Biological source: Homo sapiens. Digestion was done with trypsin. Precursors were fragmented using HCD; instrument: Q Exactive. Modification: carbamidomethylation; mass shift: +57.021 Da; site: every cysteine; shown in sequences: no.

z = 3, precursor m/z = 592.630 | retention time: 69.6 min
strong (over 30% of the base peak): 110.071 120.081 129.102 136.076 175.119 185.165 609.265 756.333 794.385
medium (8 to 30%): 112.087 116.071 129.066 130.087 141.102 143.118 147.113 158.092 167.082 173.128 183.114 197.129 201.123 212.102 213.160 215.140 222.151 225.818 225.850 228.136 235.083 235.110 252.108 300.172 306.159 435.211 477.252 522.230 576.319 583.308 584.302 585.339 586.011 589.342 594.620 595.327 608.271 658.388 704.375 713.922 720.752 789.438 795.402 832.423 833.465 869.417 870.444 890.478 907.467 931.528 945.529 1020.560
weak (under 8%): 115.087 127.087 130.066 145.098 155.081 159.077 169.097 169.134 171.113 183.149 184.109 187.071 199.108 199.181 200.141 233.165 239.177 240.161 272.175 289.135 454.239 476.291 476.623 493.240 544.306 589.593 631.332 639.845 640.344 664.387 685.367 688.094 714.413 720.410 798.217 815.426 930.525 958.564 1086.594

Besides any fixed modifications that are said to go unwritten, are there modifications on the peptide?
No, there is none to report.

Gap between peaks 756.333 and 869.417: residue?
Delta = 113.084; match: leucine or isoleucine (L/I) (residue mass 113.084).

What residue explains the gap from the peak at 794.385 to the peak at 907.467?
The separation is 113.082, consistent with leucine or isoleucine (L/I) at residue mass 113.084.

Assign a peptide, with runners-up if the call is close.
* KINMSGYILFSSEMR | 99%

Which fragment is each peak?
m/z 112.087: immonium R-NH3
m/z 120.081: immonium F
m/z 136.076: immonium Y
m/z 158.092: y(1)-NH3
m/z 175.119: y(1)
m/z 289.135: y(2)-NH3
m/z 306.159: y(2)
m/z 454.239: b(8)++
m/z 522.230: y(4)
m/z 609.265: y(5)
m/z 756.333: y(6)
m/z 794.385: b(7)
m/z 869.417: y(7)
m/z 907.467: b(8)
m/z 1020.560: b(9)